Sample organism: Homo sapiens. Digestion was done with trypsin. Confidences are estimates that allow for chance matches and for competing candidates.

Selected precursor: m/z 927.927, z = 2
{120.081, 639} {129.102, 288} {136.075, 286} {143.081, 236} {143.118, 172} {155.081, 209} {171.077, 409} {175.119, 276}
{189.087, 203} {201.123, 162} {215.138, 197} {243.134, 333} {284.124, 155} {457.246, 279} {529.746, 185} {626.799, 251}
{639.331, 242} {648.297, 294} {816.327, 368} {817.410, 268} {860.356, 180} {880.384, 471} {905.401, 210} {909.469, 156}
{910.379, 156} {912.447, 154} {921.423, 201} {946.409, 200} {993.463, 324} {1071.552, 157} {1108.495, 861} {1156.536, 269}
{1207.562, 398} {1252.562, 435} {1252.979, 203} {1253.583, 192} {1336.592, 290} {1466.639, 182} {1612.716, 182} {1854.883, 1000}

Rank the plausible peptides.
IEFEEVDITMSEEQR
Match confidence: 0.99

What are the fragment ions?
- 120.081: Imm-F
- 175.119: y1
- 215.138: a2
- 243.134: b2
- 880.384: y7
- 993.463: y8
- 1108.495: y9
- 1207.562: b10
- 1612.716: y13

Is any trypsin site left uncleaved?
Zero missed sites.